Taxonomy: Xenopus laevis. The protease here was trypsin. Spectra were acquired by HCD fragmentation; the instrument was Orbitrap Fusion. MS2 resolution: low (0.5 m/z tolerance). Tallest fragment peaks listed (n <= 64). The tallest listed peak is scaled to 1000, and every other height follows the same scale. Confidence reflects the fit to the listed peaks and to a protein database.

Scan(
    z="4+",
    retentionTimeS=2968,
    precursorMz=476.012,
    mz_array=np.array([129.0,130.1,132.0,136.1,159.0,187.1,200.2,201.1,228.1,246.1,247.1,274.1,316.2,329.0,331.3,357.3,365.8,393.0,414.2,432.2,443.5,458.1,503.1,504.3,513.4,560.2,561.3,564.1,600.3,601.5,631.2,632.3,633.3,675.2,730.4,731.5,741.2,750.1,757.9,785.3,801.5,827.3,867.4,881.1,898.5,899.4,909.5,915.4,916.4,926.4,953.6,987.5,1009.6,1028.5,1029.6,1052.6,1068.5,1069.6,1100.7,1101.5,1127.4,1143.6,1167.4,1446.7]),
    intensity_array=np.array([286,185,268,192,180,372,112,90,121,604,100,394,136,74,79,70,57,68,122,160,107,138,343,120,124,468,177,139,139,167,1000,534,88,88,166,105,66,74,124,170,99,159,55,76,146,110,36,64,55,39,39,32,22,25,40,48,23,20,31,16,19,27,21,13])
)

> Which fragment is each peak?
y1-H2O = 129.0 | imm. W = 159.0 | a2 = 246.1 | b2 = 274.1 | y6(2+) = 316.2 | y7(2+) = 365.8 | y9(2+) = 458.1 | y4 = 503.1 | y4+i = 504.3 | y5 = 560.2 | y5+i = 561.3 | y6 = 631.2 | y6+i = 632.3 | y7 = 730.4 | b6-NH3 = 741.2 | y14(2+) = 757.9 | y8 = 801.5 | y16-H2O(2+) or y9-NH3 = 898.5 | y9 = 915.4 | y10 = 1028.5 | b9 = 1100.7 | b9+i = 1101.5 | y11 = 1143.6

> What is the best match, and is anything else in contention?
SWINEKDINAVAGSLRK
Certainty: confident
Also possible: none